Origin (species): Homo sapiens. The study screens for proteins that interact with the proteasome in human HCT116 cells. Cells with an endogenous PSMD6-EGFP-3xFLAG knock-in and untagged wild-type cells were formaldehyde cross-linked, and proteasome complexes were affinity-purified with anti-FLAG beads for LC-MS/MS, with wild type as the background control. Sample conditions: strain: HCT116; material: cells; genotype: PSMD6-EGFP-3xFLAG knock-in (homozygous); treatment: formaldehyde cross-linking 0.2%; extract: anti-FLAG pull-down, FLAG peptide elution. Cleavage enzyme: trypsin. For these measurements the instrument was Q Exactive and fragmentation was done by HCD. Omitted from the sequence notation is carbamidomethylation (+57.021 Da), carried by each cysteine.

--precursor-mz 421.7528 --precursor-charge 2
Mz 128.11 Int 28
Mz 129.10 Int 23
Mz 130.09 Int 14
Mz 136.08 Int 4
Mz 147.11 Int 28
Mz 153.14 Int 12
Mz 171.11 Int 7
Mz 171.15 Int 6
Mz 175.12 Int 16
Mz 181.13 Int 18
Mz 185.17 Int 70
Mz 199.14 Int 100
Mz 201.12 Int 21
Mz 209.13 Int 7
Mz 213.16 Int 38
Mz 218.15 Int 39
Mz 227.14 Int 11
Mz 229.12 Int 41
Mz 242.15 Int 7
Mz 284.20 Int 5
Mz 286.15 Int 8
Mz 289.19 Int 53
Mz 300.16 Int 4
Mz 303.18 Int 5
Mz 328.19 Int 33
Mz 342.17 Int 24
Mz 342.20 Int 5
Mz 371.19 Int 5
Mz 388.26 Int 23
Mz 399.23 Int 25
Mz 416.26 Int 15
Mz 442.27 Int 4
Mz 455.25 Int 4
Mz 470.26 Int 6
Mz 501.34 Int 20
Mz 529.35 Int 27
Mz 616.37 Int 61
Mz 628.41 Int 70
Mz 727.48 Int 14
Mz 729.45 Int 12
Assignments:
- 147.11: y1
- 218.15: y2
- 289.19: y3
- 388.26: y4
- 501.34: y5
- 616.37: y6
- 729.45: y7
- 227.14: b2
- 342.17: b3
- 455.25: b4
- 129.10: y1-H2O
- 130.09: y1-NH3
- 201.12: y2-NH3
- 209.13: b2-H2O
- 199.14: a2
- 171.11: internal VA
- 185.17: internal LV-CO
- 213.16: internal LV
- 229.12: internal LD
- 242.15: internal VAA
- 284.20: internal LVA
- 328.19: internal DLV
- 342.20: internal LDL
- 399.23: internal DLVA
Top candidate: (+42.01)-ALDLVAAK
Confidence: 85%
Could also be: something unlisted, probability 15%
PTMs: acetylation on the N-terminus; Theoretical neutral mass: 841.4909 Da; Matched intensity: 73%; Bonds covered: 7 of 7; Protein: 26S proteasome non-ATPase regulatory subunit 3 (PSMD3, O43242); Location: 202-209; Protein's organism: Homo sapiens; Order taken from the database: none